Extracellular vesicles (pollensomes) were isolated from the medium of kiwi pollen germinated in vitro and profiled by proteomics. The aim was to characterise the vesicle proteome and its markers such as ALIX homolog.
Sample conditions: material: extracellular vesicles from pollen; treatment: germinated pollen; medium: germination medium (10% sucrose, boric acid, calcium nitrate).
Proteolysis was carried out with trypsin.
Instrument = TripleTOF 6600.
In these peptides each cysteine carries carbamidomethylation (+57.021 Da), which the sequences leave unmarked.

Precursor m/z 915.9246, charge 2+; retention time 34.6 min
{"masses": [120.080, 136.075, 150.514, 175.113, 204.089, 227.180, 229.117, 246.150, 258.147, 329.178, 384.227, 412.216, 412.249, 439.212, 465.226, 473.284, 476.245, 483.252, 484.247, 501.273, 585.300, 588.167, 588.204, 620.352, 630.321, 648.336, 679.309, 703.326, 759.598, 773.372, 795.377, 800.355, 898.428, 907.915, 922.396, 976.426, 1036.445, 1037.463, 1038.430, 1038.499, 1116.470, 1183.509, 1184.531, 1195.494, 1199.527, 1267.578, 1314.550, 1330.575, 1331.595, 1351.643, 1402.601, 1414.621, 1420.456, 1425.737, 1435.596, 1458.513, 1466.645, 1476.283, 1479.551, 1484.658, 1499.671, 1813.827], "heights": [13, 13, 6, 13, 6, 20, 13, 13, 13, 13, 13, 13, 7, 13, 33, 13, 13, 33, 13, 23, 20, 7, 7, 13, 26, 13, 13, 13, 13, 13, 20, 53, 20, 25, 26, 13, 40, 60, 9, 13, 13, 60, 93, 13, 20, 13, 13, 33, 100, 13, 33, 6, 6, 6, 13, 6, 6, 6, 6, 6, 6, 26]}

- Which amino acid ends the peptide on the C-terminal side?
  R = arginine.

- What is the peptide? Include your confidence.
  SGLATAFFNENNTSMAR (0.99)

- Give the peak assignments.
  120.080 is imm(F), 258.147 is b3, 329.178 is b4, 412.216 is b5-H2O, 483.252 is b6-H2O, 501.273 is b6, 630.321 is b7-H2O, 648.336 is b7, 679.309 is y6, 922.396 is y8, 1036.445 is y9, 1038.499 is b10, 1183.509 is y10, 1330.575 is y11, 1484.658 is y13-H2O

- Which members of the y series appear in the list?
  y6, y8, y9, y10 and y11.

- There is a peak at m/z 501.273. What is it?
  The peak at m/z 501.273 belongs to b6, i.e. the first 6 residues (SGLATA), charge 1+.